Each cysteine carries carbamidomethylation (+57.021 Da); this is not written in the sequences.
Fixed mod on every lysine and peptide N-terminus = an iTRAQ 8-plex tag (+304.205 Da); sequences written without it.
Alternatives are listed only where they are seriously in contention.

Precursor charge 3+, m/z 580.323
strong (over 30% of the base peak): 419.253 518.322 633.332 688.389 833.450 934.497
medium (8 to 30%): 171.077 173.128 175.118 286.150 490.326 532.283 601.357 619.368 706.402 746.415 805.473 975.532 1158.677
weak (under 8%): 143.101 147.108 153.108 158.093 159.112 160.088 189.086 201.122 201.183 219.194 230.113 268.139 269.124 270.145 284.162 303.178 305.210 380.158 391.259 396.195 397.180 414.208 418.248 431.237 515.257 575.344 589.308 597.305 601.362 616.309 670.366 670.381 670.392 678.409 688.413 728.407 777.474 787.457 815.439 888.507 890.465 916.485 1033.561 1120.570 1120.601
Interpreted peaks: 175.118 -> y1 +R, 303.178 -> y2 +Q, 431.237 -> y3 +Q, 532.283 -> y4 +T, 633.332 -> y5 +T, 746.415 -> y6 +L, 833.450 -> y7 +S, 934.497 -> y8 +T, 1033.561 -> y9 +V, 1120.601 -> y10 +S, 419.253 -> b1 +N, 518.322 -> b2 +V, 619.368 -> b3 +T, 706.402 -> b4 +S, 805.473 -> b5 +V, 158.093 -> y1-NH3, 286.150 -> y2-NH3, 414.208 -> y3-NH3, 515.257 -> y4-NH3, 616.309 -> y5-NH3, 728.407 -> y6-H2O, 815.439 -> y7-H2O, 916.485 -> y8-H2O, 601.362 -> b3-H2O, 688.389 -> b4-H2O, 787.457 -> b5-H2O, 888.507 -> b6-H2O, 975.532 -> b7-H2O, 391.259 -> a1, 490.326 -> a2, 678.409 -> a4, 777.474 -> a5, 171.077 -> internal-TS-H2O, 173.128 -> internal-VT-CO, 189.086 -> internal-TS, 201.122 -> internal-VT, 230.113 -> internal-TQ, 305.210 -> tag ion
Matches:
#1 NVTSVTSLTTQQR 99%
Molecular formula: C65[13C]7H127N22[15N]O26
Backbone bonds with an ion: 12 of 12
Observed mass: 1737.947 Da

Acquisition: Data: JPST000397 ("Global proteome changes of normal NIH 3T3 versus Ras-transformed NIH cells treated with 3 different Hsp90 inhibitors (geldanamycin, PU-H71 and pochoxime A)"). Taxonomy: Mus musculus. Conditions of this sample: material: cultured fibroblast cells; time: 24 h treatment; medium: DMEM with 10% fetal bovine serum; mixed in run: normal NIH-3T3 and Ras-transformed NIH-3T3 cells treated with vehicle (DMSO), geldanamycin, PU-H71 or pochoxime A. Enzyme: trypsin. Recorded on TripleTOF 5600.